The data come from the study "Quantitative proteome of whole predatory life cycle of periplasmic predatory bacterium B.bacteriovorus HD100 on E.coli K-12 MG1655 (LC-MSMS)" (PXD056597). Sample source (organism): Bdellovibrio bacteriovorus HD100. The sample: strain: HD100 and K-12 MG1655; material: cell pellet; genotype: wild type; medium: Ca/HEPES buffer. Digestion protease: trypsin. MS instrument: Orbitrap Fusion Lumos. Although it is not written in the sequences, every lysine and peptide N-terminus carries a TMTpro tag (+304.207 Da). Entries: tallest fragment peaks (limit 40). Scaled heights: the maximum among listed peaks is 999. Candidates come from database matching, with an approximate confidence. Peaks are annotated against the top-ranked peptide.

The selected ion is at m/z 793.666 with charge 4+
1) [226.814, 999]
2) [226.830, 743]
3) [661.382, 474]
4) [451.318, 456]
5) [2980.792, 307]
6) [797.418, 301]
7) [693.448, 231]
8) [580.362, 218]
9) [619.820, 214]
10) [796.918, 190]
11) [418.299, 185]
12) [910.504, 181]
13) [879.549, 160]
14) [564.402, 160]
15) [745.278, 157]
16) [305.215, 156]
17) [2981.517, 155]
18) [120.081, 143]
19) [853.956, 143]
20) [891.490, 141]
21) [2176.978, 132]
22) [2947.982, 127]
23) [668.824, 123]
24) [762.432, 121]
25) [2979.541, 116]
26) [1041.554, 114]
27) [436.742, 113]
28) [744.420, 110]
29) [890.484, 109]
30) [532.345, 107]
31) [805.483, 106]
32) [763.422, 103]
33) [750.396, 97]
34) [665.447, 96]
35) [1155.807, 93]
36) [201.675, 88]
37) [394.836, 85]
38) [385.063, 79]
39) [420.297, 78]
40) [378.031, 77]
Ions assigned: 451.32: y1 +K, 580.36: y2 +E, 693.45: y3 +I, 879.55: y5 +SV, 796.92: y11^2, 418.30: b1 +I, 532.35: b3 +GG, 661.38: b4 +E, 762.43: b5 +T, 890.48: b6 +Q, 744.42: b5-H2O, 120.08: Imm-F, 305.22: cleaved tag, 797.42: y11^2 iso1
What it could be: {"IGGETQSNFDLIFDEANHSVIEK": "90%"}
Calculated monoisotopic mass: 3170.6381 Da
Explained intensity: 38%
Backbone bonds with an ion: 10 of 22
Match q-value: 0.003
Protein: OmpR/PhoB-type domain-containing protein (Bd3743, Q6MH20)
Protein positions: 254-276
Species: Bdellovibrio bacteriovorus
Observed mass: 3170.635 Da
Order not shown by the fragments: S7-I12, F13-H18, S19-V20